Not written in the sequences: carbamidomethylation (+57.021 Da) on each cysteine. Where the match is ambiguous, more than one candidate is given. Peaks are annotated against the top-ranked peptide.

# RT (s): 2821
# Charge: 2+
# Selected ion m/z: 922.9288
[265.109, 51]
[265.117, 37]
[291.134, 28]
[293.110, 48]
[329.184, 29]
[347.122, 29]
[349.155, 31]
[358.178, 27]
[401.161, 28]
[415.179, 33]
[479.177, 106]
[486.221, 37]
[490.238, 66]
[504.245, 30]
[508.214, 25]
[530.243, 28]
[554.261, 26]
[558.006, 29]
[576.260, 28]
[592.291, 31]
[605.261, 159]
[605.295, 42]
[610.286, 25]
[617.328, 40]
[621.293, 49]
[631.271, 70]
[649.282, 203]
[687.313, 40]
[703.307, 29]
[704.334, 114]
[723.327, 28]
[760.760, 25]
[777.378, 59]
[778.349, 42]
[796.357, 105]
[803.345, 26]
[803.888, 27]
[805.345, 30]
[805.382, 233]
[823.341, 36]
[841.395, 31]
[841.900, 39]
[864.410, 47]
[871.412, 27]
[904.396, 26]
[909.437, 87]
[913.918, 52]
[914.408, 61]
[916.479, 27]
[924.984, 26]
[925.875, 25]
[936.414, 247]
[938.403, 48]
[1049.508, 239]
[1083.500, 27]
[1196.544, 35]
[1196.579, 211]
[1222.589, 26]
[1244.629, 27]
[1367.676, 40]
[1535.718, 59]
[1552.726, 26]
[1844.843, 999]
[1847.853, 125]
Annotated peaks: 490.238 is y(4), 605.261 is y(5) +D, 704.334 is y(6) +V, 805.382 is y(7) +T, 936.414 is y(8) +M, 1049.508 is y(9) +L, 1196.579 is y(10) +F, 1552.726 is y(14), 841.395 is y(15)^2 +E, 293.110 is b(2) +YE, 479.177 is b(4) +AD, 649.282 is b(6) +GL, 796.357 is b(7) +F, 909.437 is b(8) +L, 687.313 is y(6)-17, 1535.718 is y(14)-17, 631.271 is b(6)-18, 778.349 is b(7)-18, 1222.589 is b(11)-18, 265.117 is a(2), 913.918 is precursor-18^2, 914.408 is precursor-17^2, 1844.843 is precursor, 841.900 is y(15)^2+i
Best hit: YEADGLFLMTVDSNNR
Conf.: firm, 99%
Alternative assignments: none close
Mods: none; Formula: C79H121N21O28S; Monoisotopic mass: 1843.8411 Da; Mass error: +1.1 ppm; Source protein: RND family efflux transporter, MFP subunit (CCNA_03300, A0A0H3CC02); Protein's organism: Caulobacter vibrioides; Residues whose order the peaks leave open: A3-D4, G5-L6, S13-R16

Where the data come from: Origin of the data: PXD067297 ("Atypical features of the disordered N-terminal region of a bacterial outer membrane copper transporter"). The origin of the sample is Caulobacter vibrioides NA1000. Proteins were subjected to digestion with trypsin. Note that the instrument was timsTOF Pro.